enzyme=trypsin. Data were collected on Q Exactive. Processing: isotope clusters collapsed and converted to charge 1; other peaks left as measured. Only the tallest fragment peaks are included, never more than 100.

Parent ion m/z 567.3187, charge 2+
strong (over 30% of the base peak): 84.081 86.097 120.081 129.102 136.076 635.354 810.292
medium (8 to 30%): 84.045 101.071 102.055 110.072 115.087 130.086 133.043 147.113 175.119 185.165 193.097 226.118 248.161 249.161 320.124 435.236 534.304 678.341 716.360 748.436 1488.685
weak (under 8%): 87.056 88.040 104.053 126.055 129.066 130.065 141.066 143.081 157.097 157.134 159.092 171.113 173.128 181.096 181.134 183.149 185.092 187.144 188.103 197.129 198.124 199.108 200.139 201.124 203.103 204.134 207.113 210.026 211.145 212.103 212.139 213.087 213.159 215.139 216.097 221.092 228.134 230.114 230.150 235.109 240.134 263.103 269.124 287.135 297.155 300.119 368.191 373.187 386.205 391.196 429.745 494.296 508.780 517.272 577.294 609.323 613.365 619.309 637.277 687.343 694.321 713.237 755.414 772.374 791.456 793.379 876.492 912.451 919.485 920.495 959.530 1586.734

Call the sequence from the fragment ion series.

The precursor at m/z 567.3187 with charge 2+ has a neutral mass of 1132.623 Da.

The y series goes from the C-terminus, and its starting value is water plus a proton (19.018):
y1 175.119: +156.101 = R
y3 435.236: +260.117 = a gap that could be L/I + M(+15.99), or P + Y
y4 534.304: +99.068 = V
y5 635.354: +101.050 = T
y6 748.436: +113.082 = L/I
y7 876.492: +128.056 = Q
End of the y ladder to MH+: 257.14 = a gap that could be E + K, or R + T

b ions read from the N-terminal end; the starting point is a proton (1.007):
b? 157.097: +156.090 = a gap that could be R, or G + V
b? 386.205: +229.108 = a gap that could be Q + T
b? 959.530: +573.325 = a gap that this step does not resolve
Last b ion to MH+ minus water: 156.09 = R

The complement of y 876.492 lies 101.05 from b 157.097: T

That gives <156.090>TQLTV<260.117>R; these steps do not settle the rest. I and L are not distinguished.

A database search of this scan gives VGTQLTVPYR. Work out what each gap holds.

156.090: VG, 156.090 by calculation
260.117: PY, 260.116 by calculation
The whole peptide comes to 1132.624 Da, against 1132.623 measured.

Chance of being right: 0.99
Peak labels: 175.119 y1 | 435.236 y3 | 534.304 y4 | 635.354 y5 | 748.436 y6 | 876.492 y7 | 157.097 b2 | 386.205 b4 | 959.530 b9 | 429.745 y7-H2O++ | 508.780 y9-H2O++ | 240.134 b3-H2O | 368.191 b4-H2O | 129.102 a2 | 230.150 a3 | 269.124 internal GTQ-H2O | 287.135 internal GTQ | 84.045 imm Q-NH3 | 86.097 imm L/I | 101.071 imm Q | 136.076 imm Y